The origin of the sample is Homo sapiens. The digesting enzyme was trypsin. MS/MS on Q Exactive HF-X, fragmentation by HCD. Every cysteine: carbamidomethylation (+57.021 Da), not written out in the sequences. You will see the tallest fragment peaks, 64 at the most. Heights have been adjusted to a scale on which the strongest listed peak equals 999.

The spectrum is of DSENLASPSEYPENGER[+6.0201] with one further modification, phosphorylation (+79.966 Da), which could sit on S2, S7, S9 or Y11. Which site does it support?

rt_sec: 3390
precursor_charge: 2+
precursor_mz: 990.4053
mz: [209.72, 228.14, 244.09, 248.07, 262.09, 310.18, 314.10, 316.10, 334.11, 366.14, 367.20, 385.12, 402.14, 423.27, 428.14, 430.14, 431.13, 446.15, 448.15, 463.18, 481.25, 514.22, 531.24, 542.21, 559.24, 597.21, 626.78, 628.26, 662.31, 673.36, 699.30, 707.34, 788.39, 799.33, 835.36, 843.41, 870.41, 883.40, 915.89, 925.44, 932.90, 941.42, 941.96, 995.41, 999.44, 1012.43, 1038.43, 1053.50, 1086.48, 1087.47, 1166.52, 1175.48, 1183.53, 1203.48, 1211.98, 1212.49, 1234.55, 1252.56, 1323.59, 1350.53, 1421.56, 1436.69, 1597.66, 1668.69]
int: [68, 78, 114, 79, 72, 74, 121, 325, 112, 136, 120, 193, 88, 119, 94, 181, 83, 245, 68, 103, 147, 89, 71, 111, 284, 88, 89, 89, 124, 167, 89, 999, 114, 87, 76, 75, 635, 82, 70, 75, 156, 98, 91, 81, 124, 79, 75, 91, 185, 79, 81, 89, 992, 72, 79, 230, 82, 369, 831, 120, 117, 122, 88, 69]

The peptide is DSENLAS[+79.9663]PSEYPENGER[+6.0201]; the site is S7. Ion evidence (y9 at 1086.48 and y10 at 1183.53) fits S7, not S9. Looking at y7 at 870.41, y9 at 1086.48 and y10 at 1183.53, the match is with S7, not with Y11. When tested against b4 at 446.15, b5 at 559.24 and y11 at 1350.53, the placement at S7 holds and the placement at S2 does not.

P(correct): 0.99
Annotation:
internal-NL	228.14
internal-EN	244.09
y2	310.18
b3-H2O	314.10
y3	367.20
b4-H2O	428.14
b4	446.15
y4	481.25
a5	531.24
b5-NH3	542.21
b5	559.24
y11-H3PO4(2+)	626.78
y12-H3PO4(2+)	662.31
b7-H3PO4	699.30
y6	707.34
y7	870.41
p-H3PO4(2+)	941.42
y8	999.44
b10-H3PO4	1012.43
y9	1086.48
y10-NH3	1166.52
b11-H3PO4	1175.48
y10	1183.53
y11-H3PO4	1252.56
y12-H3PO4	1323.59
y11	1350.53
y12	1421.56
y13-H3PO4	1436.69